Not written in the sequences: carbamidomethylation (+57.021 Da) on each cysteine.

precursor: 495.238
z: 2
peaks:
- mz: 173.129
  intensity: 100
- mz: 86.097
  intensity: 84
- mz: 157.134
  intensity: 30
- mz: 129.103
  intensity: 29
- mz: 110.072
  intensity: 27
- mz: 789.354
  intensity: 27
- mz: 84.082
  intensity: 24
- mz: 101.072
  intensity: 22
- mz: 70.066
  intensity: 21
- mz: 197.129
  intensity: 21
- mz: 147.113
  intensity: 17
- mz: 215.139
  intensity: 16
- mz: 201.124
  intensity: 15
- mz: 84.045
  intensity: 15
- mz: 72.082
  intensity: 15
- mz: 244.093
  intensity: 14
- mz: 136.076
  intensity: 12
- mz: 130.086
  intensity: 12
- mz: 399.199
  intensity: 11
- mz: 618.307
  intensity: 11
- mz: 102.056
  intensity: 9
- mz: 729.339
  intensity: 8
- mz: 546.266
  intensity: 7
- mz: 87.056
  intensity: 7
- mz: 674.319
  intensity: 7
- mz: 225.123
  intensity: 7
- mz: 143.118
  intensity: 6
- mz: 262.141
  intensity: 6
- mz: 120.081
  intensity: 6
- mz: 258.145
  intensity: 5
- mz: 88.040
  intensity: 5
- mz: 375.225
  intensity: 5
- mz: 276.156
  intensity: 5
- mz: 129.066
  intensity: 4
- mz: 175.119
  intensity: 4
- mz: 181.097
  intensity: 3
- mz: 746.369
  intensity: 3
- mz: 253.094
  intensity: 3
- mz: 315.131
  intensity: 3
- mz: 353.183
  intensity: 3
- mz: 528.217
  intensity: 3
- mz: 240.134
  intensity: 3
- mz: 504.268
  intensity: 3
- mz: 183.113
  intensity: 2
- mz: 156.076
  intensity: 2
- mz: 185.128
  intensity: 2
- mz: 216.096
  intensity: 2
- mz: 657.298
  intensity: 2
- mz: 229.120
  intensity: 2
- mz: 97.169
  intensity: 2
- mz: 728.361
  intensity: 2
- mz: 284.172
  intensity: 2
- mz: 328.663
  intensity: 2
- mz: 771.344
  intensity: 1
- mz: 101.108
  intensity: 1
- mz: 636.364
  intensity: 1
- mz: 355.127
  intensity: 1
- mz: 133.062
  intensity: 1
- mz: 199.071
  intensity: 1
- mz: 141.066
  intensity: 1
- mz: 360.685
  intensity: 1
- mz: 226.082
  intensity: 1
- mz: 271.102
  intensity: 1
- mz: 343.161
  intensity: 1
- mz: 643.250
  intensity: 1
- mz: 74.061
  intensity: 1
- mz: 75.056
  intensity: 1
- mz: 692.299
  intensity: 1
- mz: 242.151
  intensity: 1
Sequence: SLDQFHDK
Posterior probability: 0.99
Chemical formula: C43H64N12O15; Theoretical neutral mass: 988.4614 Da; Explained intensity: 65%; Backbone bonds with an ion: 5 of 7; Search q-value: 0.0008; Precursor neutral mass: 988.461 Da; Cleavage: one end was not made by the enzyme
Peak assignments: 84.045 = imm(Q-NH3) | 84.082 = imm(K-NH3) | 86.097 = imm(L/I) | 88.040 = imm(D) | 101.072 = imm(Q) | 101.108 = imm(K) | 110.072 = imm(H) | 120.081 = imm(F) | 129.103 = y1-H2O | 130.086 = y1-NH3 | 147.113 = y1 | 173.129 = a2 | 183.113 = b2-H2O | 201.124 = b2 | 216.096 = int. DQ-CO | 229.120 = int. LD | 244.093 = int. DQ | 253.094 = int. HD | 262.141 = y2 | 328.663 = y5-H2O²⁺ | 399.199 = y3 | 528.217 = int. DQFH | 546.266 = y4 | 657.298 = y5-NH3 | 771.344 = y6-H2O | 789.354 = y6

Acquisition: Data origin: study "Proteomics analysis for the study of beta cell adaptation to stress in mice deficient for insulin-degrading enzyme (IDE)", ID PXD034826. Species sampled: Mus musculus. Conditions of this sample: strain: NOD; material: pancreatic islets. Proteolytic enzyme: trypsin. The instrument was timsTOF. Charge deconvolution was applied to those fragments whose charge was readable.